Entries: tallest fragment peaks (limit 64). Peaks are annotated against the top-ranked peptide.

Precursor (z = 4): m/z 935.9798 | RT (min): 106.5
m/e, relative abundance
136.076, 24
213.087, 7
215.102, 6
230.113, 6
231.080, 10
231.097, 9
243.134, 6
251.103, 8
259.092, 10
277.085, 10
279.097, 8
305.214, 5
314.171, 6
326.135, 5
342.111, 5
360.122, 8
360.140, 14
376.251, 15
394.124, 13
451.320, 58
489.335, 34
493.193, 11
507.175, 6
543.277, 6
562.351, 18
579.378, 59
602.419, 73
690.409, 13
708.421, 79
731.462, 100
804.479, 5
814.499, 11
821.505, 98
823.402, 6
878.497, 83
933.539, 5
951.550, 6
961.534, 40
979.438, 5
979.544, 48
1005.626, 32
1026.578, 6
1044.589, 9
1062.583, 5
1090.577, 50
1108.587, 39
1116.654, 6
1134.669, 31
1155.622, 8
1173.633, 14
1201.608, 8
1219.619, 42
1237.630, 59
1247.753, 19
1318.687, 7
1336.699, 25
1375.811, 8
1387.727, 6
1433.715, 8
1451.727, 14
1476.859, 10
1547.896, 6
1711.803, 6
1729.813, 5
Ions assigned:
451.320  y1
579.378  y2
708.421  y3
821.505  y4
1005.626  y6
1134.669  y7
1247.753  y8
1375.811  y9
1476.859  y10
1547.896  y11
376.251  b1
489.335  b2
602.419  b3
731.462  b4
878.497  b5
979.544  b6
1108.587  b7
1237.630  b8
1336.699  b9
1451.727  b10
1729.813  b12
562.351  y2-NH3
690.409  y3-H2O
804.479  y4-NH3
1116.654  y7-H2O
814.499  b5-CH4SO
961.534  b6-H2O
1044.589  b7-CH4SO
1090.577  b7-H2O
1173.633  b8-CH4SO
1219.619  b8-H2O
1318.687  b9-H2O
1387.727  b10-CH4SO
1433.715  b10-H2O
1711.803  b12-H2O
951.550  a6
213.087  internal TE-H2O
215.102  internal VD
230.113  internal TQ
231.097  internal TE
243.134  internal LE
251.103  internal SY
259.092  internal EE
277.085  internal EM(ox)
279.097  internal DY
314.171  internal LEA
360.140  internal TEE
394.124  internal DYD
493.193  internal VDYD
507.175  internal EM(ox)TE
136.076  imm. Y
305.214  intact tag
Rank 1: (tmtpro)-ALLEM(ox)TEEVDYDVDSYATQLEAILEQK(tmtpro) (0.99)
PTMs: a TMTpro tag on the N-terminus, oxidation on M5 and a TMTpro tag on K27; Elemental formula: C152[13C]14H264N32[15N]4O58S; Precursor error: +0.4 ppm; Observed mass: 3739.890 Da; Stretches of unproven order: Y11-D12, V13-Y16, A22-I23

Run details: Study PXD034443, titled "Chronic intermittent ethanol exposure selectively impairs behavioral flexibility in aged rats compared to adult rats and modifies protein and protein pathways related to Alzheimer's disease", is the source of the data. The material is from Rattus norvegicus. Hippocampus homogenized in 8 M urea/HEPES by sonication, reduced with TCEP, alkylated with iodoacetamide, trypsin digested; TMTpro labelled, fractionated, phosphopeptides enriched for phospho runs; analysed on Q Exactive HF. Protein cleavage by trypsin. Acquisition instrument: Q Exactive HF.